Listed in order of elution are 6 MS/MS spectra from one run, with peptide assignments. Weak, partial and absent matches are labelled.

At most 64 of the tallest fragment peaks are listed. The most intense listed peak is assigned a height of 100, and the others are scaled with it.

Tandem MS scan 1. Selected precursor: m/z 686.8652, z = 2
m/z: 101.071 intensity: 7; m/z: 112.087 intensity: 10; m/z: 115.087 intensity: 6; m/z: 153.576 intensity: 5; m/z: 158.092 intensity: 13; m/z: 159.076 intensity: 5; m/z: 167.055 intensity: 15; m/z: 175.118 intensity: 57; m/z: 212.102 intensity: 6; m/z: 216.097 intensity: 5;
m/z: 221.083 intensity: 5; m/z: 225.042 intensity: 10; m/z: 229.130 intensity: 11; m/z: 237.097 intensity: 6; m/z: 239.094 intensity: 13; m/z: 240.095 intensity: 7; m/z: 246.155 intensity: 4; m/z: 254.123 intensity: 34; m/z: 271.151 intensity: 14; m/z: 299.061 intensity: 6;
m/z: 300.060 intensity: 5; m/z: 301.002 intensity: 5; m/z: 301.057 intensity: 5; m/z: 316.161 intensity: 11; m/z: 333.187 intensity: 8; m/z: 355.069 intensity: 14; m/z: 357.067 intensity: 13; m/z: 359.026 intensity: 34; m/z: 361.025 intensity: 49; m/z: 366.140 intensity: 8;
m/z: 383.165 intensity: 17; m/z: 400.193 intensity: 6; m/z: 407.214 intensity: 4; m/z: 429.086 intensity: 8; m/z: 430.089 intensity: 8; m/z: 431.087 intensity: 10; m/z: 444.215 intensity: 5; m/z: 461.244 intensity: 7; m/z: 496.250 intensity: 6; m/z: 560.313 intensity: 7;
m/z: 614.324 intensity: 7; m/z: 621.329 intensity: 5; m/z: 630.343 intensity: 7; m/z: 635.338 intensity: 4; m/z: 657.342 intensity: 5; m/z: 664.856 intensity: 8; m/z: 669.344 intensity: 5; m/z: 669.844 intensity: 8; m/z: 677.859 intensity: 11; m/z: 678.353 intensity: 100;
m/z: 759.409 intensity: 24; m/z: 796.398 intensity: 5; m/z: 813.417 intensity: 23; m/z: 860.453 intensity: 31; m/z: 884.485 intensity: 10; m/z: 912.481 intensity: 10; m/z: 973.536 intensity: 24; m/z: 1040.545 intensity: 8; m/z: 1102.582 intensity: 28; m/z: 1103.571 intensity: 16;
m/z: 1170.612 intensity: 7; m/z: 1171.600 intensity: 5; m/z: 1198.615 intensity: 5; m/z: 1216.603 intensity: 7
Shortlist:
1) NRELTAQVQSAR - almost certain, 99%
Formula: C55H97N21O20 | Bond coverage: 9 of 11 | Measured neutral mass: 1371.716 Da | Order taken from the database: N1-R2, A6-Q7
Peak assignments: 101.07 -> Imm-Q, 112.09 -> Imm-R-NH3, 158.09 -> y1-NH3, 159.08 -> internal-SA, 175.12 -> y1, 216.10 -> internal-QS, 229.13 -> y2-NH3, 246.16 -> y2, 254.12 -> b2-NH3, 271.15 -> b2, 316.16 -> y3-NH3, 333.19 -> y3, 383.17 -> b3-NH3, 400.19 -> b3, 407.21 -> b7^2, 444.22 -> y4-NH3, 461.24 -> y4, 496.25 -> b4-NH3, 560.31 -> y5, 614.32 -> b5, 621.33 -> y11-NH3^2, 677.86 -> prec-H2O^2, 678.35 -> prec-NH3^2, 759.41 -> y7, 796.40 -> b7-NH3, 813.42 -> b7, 860.45 -> y8, 884.49 -> a8, 912.48 -> b8, 973.54 -> y9, 1040.55 -> b9, 1102.58 -> y10, 1170.61 -> a11, 1198.62 -> b11

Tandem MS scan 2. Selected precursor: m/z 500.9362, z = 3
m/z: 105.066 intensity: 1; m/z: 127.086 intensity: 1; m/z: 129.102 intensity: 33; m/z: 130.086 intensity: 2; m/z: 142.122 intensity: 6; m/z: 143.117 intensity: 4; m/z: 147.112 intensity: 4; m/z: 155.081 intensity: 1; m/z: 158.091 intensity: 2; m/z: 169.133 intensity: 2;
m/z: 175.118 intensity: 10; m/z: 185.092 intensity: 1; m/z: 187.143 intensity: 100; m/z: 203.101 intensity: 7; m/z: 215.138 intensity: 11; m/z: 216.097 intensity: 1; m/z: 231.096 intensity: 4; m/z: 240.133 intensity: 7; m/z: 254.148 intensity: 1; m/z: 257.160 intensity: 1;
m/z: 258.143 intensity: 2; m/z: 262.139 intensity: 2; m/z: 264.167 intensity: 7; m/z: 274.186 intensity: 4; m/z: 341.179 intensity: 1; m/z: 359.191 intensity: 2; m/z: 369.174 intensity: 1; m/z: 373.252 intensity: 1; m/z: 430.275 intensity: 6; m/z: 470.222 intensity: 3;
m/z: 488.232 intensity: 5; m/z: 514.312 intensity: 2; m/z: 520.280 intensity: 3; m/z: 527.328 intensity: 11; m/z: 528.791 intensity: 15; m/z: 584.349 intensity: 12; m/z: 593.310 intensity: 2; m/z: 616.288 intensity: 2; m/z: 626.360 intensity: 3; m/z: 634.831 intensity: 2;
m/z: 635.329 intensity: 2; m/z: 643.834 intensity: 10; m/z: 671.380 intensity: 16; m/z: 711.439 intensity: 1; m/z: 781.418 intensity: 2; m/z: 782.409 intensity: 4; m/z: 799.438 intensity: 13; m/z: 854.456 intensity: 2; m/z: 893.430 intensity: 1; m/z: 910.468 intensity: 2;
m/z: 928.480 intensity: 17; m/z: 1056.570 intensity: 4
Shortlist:
1) TITEKEQSGPGVVR - almost certain, 99%
Formula: C63H109N19O23 | Bond coverage: 12 of 13 | Measured neutral mass: 1499.787 Da | Order taken from the database: T1-I2
Peak assignments: 127.09 -> internal-GP-CO, 155.08 -> internal-GP, 158.09 -> y1-NH3, 175.12 -> y1, 187.14 -> a2, 203.10 -> internal-TE-CO, 215.14 -> b2, 216.10 -> internal-QS, 231.10 -> internal-TE, 240.13 -> internal-EK-H2O, 254.15 -> internal-PGV, 257.16 -> y2-NH3, 258.14 -> internal-EK, 264.17 -> y5^2, 274.19 -> y2, 341.18 -> internal-TEK-H2O, 359.19 -> internal-TEK, 373.25 -> y3, 430.28 -> y4, 488.23 -> internal-TEKE, 520.28 -> y10-NH3^2, 527.33 -> y5, 528.79 -> y10^2, 584.35 -> y6, 593.31 -> y11^2, 634.83 -> y12-H2O^2, 635.33 -> y12-H2O^2 M+1, 643.83 -> y12^2, 671.38 -> y7, 782.41 -> y8-NH3, 799.44 -> y8, 910.47 -> y9-H2O, 928.48 -> y9, 1056.57 -> y10

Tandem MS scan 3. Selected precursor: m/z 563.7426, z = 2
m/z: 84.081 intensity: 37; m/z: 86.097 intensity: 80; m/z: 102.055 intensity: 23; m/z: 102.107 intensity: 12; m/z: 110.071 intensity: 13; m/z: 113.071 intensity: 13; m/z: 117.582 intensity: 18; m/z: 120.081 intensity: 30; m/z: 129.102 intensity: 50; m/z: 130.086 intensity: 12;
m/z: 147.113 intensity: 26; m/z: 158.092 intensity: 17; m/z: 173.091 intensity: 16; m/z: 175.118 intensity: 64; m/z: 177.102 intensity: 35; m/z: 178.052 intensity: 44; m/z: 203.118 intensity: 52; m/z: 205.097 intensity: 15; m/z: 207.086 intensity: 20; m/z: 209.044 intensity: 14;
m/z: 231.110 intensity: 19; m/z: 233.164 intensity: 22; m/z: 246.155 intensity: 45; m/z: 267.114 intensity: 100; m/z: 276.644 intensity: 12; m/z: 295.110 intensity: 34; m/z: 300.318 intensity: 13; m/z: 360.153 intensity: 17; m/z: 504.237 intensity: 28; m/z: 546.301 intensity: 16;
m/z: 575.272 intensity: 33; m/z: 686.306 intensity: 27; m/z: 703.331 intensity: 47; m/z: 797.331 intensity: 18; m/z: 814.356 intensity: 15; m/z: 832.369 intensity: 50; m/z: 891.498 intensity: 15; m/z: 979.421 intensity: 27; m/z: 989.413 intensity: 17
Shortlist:
1) M[+15.9949]FEQAEEAR - almost certain, 99%
Formula: C46H71N13O18S | Bond coverage: 7 of 8 | Measured neutral mass: 1125.471 Da | Order taken from the database: none
Peak assignments: 102.06 -> Imm-E, 120.08 -> Imm-F, 158.09 -> y1-NH3, 175.12 -> y1, 231.11 -> b2-CH4SO, 246.16 -> y2, 267.11 -> a2, 295.11 -> b2, 360.15 -> b3-CH4SO, 504.24 -> y4, 575.27 -> y5, 686.31 -> y6-NH3, 703.33 -> y6, 814.36 -> y7-H2O, 832.37 -> y7, 979.42 -> y8

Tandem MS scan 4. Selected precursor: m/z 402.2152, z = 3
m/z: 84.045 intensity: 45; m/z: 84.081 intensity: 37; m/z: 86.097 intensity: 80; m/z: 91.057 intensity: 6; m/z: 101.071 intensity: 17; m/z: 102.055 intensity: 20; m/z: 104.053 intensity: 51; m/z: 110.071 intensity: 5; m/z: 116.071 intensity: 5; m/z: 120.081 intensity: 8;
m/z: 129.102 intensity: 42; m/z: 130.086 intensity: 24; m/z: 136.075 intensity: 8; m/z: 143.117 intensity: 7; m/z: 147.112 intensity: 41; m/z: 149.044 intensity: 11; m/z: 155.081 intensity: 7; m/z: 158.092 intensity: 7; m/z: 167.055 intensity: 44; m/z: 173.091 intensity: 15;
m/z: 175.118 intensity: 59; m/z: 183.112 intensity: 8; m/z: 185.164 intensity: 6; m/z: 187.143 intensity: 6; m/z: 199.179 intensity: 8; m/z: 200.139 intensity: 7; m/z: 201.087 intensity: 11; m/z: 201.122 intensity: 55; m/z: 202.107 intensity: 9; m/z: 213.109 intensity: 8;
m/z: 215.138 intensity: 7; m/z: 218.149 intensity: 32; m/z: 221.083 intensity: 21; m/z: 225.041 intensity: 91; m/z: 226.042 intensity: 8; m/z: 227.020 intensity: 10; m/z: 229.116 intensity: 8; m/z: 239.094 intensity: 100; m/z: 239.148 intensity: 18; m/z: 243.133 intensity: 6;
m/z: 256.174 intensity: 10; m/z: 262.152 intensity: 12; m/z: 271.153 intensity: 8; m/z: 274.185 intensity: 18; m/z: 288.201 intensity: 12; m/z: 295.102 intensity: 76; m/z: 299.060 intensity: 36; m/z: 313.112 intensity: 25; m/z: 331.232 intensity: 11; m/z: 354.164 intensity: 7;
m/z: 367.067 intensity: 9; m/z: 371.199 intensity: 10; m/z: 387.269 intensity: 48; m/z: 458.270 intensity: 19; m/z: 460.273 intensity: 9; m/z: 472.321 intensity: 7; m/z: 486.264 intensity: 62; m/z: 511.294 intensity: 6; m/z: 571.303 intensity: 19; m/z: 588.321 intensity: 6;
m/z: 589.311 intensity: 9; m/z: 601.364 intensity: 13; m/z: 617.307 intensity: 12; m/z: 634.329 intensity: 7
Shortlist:
1) VRTEMQELAK - almost certain, 99%
Formula: C50H89N15O17S | Bond coverage: 7 of 9 | Measured neutral mass: 1203.624 Da | Order taken from the database: V1-R2, T3-E4
Peak assignments: 84.05 -> Imm-E-H2O, 84.08 -> Imm-K-NH3, 86.10 -> Imm-L/I, 101.07 -> Imm-Q, 102.06 -> Imm-E, 104.05 -> Imm-M, 120.08 -> b2-NH3^2, 129.10 -> y1-H2O, 130.09 -> y1-NH3, 147.11 -> y1, 200.14 -> y2-H2O, 201.12 -> y2-NH3, 218.15 -> y2, 239.15 -> b2-NH3, 256.17 -> b2, 331.23 -> y3, 458.27 -> a4, 460.27 -> y4, 486.26 -> b4, 571.30 -> y5-NH3, 589.31 -> a5, 617.31 -> b5

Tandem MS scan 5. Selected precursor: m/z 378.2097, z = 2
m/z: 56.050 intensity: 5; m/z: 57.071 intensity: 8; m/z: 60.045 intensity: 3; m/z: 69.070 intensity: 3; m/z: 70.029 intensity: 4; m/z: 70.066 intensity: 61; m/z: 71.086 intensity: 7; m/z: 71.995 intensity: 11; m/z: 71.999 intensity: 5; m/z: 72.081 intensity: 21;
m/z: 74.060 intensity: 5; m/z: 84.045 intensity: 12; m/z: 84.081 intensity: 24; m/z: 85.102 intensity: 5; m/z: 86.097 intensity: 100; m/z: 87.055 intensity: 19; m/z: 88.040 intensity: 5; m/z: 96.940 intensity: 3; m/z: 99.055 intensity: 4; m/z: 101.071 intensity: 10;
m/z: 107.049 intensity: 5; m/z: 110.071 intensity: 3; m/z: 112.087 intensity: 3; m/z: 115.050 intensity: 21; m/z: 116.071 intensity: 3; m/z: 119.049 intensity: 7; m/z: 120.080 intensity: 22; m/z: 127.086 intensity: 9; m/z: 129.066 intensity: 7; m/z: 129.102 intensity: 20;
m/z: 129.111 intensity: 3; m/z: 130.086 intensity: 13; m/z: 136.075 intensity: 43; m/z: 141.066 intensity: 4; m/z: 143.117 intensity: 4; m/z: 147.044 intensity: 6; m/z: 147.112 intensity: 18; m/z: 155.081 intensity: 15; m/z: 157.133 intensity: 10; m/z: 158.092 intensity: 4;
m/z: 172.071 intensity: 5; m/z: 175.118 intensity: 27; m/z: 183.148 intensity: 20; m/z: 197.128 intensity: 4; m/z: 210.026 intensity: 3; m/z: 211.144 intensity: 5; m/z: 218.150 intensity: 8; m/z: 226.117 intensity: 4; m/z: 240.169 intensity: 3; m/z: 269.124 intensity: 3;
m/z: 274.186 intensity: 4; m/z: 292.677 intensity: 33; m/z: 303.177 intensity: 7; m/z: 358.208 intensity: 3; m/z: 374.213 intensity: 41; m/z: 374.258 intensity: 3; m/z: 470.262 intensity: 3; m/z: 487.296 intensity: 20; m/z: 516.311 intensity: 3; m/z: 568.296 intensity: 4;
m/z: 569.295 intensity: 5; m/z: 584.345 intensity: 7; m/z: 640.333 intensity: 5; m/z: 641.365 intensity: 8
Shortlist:
1) NGPRALQ - more likely than not, 65%
2) another sequence or form - less likely, 35%
Measured neutral mass: 754.405 Da
Peak assignments: 70.07 -> Imm-P, 84.05 -> Imm-Q-NH3, 86.10 -> Imm-L/I, 87.06 -> a1, 101.07 -> Imm-Q, 112.09 -> Imm-R-NH3, 129.07 -> y1-H2O, 129.11 -> Imm-R, 172.07 -> b2, 269.12 -> b3, 292.68 -> y5^2, 470.26 -> y4-NH3, 487.30 -> y4, 584.35 -> y5, 641.37 -> y6

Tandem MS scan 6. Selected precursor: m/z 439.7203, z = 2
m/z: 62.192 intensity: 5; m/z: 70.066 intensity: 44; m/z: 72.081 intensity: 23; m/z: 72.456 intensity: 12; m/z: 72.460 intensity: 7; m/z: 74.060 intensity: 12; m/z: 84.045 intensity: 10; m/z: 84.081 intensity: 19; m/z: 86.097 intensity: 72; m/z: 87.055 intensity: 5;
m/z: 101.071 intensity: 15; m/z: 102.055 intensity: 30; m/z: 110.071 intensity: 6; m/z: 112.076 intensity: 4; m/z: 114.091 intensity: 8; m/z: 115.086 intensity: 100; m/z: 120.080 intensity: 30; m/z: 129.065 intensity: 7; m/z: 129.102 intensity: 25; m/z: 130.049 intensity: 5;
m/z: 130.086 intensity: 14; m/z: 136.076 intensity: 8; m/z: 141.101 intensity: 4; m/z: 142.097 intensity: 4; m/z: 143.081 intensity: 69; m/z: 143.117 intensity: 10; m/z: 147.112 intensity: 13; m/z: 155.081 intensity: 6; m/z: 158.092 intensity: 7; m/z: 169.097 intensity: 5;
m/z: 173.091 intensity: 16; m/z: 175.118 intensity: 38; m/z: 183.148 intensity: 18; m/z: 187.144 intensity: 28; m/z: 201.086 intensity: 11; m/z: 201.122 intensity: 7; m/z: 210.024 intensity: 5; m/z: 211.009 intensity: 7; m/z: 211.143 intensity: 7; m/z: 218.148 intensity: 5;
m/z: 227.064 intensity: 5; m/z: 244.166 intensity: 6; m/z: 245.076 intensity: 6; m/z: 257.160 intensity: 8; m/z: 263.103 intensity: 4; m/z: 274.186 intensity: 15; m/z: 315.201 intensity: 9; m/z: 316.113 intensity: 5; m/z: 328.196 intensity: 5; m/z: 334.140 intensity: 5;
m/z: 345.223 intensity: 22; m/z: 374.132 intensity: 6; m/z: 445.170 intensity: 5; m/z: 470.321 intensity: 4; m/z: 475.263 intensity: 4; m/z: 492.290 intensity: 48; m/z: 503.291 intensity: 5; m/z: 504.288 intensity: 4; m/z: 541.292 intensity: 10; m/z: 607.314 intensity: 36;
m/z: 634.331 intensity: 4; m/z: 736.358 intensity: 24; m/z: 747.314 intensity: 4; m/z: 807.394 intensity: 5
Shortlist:
1) AAEDFAVR - almost certain, 99%
Formula: C38H59N11O13 | Bond coverage: 7 of 7 | Measured neutral mass: 877.426 Da | Order taken from the database: none
Peak assignments: 72.08 -> Imm-V, 84.05 -> Imm-E-H2O, 102.06 -> Imm-E, 115.09 -> a2, 120.08 -> Imm-F, 143.08 -> b2, 158.09 -> y1-NH3, 173.09 -> internal-AE-CO, 175.12 -> y1, 201.09 -> internal-AE, 227.06 -> internal-ED-H2O, 245.08 -> internal-ED, 257.16 -> y2-NH3, 263.10 -> internal-DF, 274.19 -> y2, 316.11 -> internal-AED, 328.20 -> y3-NH3, 334.14 -> internal-DFA, 345.22 -> y3, 475.26 -> y4-NH3, 492.29 -> y4, 607.31 -> y5, 736.36 -> y6, 807.39 -> y7

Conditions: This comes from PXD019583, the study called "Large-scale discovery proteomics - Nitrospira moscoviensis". Source species: Nitrospira moscoviensis. Recorded for this sample: run type: fraction series; strain: M-1; genome: NZ_CP011801.1; material: cells; medium: NOB mineral salts medium with nitrite; setting: membrane bioreactor, steady state; extract: soluble protein fraction, high pH reversed-phase fractionated; fraction: high pH fraction 2. The proteins underwent trypsin digestion. Instrument of acquisition: Q Exactive.